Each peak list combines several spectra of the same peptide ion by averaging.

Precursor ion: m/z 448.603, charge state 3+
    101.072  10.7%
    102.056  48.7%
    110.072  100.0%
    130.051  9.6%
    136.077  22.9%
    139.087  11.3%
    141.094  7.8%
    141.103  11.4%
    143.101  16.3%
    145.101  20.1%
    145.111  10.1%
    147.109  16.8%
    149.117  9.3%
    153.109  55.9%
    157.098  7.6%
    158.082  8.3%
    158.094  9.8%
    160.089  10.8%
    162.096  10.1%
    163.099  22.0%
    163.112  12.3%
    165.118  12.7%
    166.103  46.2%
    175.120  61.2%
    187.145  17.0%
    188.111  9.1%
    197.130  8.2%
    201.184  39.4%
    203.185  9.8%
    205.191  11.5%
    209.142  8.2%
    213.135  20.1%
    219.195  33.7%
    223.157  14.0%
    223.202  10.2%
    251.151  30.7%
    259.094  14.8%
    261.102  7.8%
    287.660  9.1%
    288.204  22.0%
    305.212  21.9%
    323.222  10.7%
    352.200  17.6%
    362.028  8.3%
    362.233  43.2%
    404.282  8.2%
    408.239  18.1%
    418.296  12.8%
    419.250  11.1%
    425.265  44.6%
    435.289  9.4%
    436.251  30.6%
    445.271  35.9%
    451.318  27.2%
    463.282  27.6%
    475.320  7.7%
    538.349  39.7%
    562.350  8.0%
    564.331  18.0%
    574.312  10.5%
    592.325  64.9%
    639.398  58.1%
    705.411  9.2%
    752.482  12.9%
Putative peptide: (itraq8)-GTEITLHLR
Certainty: 99%
Other candidates: nothing close
Modifications: an iTRAQ 8-plex tag on the N-terminus
Molecular formula: C52[13C]7H102N17[15N]O17
Intensity explained: 54%
Protein match: Chaperone protein HtpG (htpG, P0A6Z3)
Residues: 173-181
Taxon: Escherichia coli
Order taken from the database: none
Peaks accounted for: y1 at 175.120 | y2 at 288.204 | y3 at 425.265 | y3²⁺ at 213.135 | y4 at 538.349 | y5 at 639.398 | y6 at 752.482 | b1 at 362.233 | b2 at 463.282 | b3 at 592.325 | b4 at 705.411 | y1-NH3 at 158.094 | y3-NH3 at 408.239 | b2-H2O at 445.271 | b3-H2O at 574.312 | a2 at 435.289 | a3 at 564.331 | int. LH-CO at 223.157 | int. LH at 251.151 | int. TLH at 352.200 | imm. E at 102.056 | imm. H at 110.072 | tag ion at 305.212

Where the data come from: Taxon: Escherichia coli. Peptides were fragmented with HCD.